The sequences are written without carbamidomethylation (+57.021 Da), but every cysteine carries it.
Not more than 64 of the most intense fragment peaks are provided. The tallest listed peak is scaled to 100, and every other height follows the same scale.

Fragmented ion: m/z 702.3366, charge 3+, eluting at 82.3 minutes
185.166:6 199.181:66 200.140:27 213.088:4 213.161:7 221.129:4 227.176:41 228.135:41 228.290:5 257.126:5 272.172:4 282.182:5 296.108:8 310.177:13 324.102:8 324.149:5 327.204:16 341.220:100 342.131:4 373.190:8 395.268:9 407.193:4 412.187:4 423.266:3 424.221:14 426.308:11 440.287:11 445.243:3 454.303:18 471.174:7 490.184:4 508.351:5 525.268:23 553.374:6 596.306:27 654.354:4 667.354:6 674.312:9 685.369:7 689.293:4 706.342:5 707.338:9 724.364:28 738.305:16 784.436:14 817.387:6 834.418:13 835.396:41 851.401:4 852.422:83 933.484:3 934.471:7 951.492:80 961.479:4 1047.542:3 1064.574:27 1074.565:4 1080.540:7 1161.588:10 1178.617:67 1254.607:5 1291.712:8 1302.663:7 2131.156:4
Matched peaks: 445.243 y_5-64, 667.354 b_6-18, 674.312 y_8-64, 685.369 b_6, 738.305 y_8, 784.436 b_7, 851.401 y_9, 1254.607 b_11
Proposed peptide: TVHLSFVPDEEIGGDTGM(+15.99)GK (prob. 60%)
Measured neutral mass: 2103.988 Da
Further peaks fit a co-eluting peptide: ILNLVQQATNYK (2+, m/z 702.90): 227.176 b_2, 310.177 y_2, 341.220 b_3, 424.221 y_3, 454.303 b_4, 525.268 y_4, 553.374 b_5, 596.306 y_5, 724.364 y_6, 852.422 y_7, 951.492 y_8, 1064.574 y_9, 1178.617 y_10, 1291.712 y_11

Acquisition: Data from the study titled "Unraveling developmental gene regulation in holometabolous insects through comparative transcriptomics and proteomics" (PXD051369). The specimen is from Bombyx mori. Recorded for this sample: material: whole animal; time: pupa, day 3 post-pupation; stage: pupa. Proteins were digested with trypsin. The fragmentation method was HCD, and the measurements were made on Orbitrap Exploris 480.